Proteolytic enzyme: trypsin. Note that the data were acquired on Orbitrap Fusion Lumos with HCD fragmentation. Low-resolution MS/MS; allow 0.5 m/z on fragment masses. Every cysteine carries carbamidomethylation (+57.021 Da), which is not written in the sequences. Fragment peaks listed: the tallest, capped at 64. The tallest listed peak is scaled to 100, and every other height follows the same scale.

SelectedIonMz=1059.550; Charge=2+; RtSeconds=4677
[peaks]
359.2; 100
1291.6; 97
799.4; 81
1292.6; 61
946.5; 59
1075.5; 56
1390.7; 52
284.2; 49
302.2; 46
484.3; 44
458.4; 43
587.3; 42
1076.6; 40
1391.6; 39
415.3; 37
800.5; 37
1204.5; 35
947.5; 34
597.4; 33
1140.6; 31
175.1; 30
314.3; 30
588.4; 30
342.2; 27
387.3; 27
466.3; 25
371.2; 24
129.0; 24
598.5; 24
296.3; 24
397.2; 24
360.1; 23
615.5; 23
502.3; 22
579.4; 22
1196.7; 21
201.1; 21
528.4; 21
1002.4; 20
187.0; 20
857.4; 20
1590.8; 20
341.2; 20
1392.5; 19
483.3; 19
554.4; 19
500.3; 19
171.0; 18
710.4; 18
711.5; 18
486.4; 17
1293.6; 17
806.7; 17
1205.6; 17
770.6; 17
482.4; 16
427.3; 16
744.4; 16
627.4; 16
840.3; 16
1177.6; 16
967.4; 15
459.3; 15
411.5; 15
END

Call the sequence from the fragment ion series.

Precursor (2+) at m/z 1059.550: neutral mass 2117.085 Da.

y ions: C-terminus first, starting mass water plus a proton (19.018):
y1 175.1: +156.1 = R
y3 359.2: +184.1 = a gap that fits A + L/I, or P + S (order open)
y4 458.4: +99.2 = V
y5 587.3: +128.9 = E
y7 799.4: +212.1 = a gap that fits D + P, or L/I + V (order open)
y8 946.5: +147.1 = F
y9 1075.5: +129.0 = E
y10 1204.5: +129.0 = E
y11 1291.6: +87.1 = S
y12 1390.7: +99.1 = V
y14 1590.8: +200.1 = a gap that fits A + E, or L/I + S, or T + V (order open)
The last y ion falls 527.3 short of MH+, which corresponds to residues not identified by this step

Starting from a proton (1.007), the b series reads from the N-terminus:
b 302.2: +301.2 = a gap that fits D + W (order open)
b 415.3: +113.1 = L/I
b 528.4: +113.1 = L/I
b 615.5: +87.1 = S

From b 615.5, y 1390.7 and the neutral mass: 112.9 = L/I

Combined: [301.2 Da]LLSLVSEEF[212.1 Da]EV[184.1 Da]R. These steps give only the mass of each gap. Each L may be isoleucine.

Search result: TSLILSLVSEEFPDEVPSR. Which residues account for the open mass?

301.2: TSL, 301.164 by calculation
212.1: PD, 212.080 by calculation
184.1: PS, 184.085 by calculation
The peptide's calculated mass is 2117.089 Da.

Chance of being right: 0.99
Identified fragments:
y1	175.1
y3	359.2
y4	458.4
y5	587.3
y7	799.4
y8	946.5
y9	1075.5
y10	1204.5
y11	1291.6
y12	1390.7
y14	1590.8
b3	302.2
b4	415.3
b5	528.4
b6	615.5
y3-H2O	341.2
y3-NH3	342.2
b2-H2O	171.0
b3-H2O	284.2
b4-H2O	397.2
b6-H2O	597.4
b7-H2O	710.4
a4	387.3
a5	500.3
y3 iso1	360.1
y4 iso1	459.3
y7 iso1	800.5
y8 iso1	947.5
y9 iso1	1076.6
y10 iso1	1205.6
y11 iso1	1292.6
y12 iso1	1391.6